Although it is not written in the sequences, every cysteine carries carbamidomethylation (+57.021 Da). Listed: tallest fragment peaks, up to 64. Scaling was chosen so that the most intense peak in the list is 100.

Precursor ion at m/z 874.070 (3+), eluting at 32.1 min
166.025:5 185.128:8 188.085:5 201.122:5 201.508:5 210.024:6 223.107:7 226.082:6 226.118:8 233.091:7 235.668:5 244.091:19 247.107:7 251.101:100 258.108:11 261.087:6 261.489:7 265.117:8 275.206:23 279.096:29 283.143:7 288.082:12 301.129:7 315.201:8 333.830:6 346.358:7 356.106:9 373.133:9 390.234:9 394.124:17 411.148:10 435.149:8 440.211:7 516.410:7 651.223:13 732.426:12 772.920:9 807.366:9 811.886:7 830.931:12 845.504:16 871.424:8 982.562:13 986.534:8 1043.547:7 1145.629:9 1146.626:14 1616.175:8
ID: DYDQEYFDGDVKYHLGLTADKK
Reliability: good
Modifications: none; Molecular formula: C118H170N28O40; Monoisotopic mass: 2619.2129 Da; Matched intensity: 59%; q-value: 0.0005; From protein: oxoglutarate dehydrogenase (succinyl-transferring) (kgd, A5FKI2); Position in protein: 274-295; Protein's organism: Flavobacterium johnsoniae; Measured neutral mass: 2619.188 Da
Assigned peaks: 251.101 is a2, 279.096 is b2, 275.206 is y2, 244.091 is int. DQ, 394.124 is b3, 845.504 is y8, 982.562 is y9, 651.223 is b5, 732.426 is y7, 288.082 is int. DGD, 258.108 is int. QE, 772.920 is y14^2, 1145.629 is y10, 390.234 is y3, 373.133 is int. DQE, 435.149 is int. FDGD, 301.129 is int. YH, 261.087 is b2-18

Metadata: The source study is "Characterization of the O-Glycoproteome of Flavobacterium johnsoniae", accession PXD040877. In terms of species, the sample is from Flavobacterium johnsoniae UW101. Sample conditions: strain: UW101; material: soluble fraction; extract: SDS-PAGE gel bands, trypsin digest. The peptides result from digestion with trypsin. Instrument for these spectra: Orbitrap Fusion Lumos.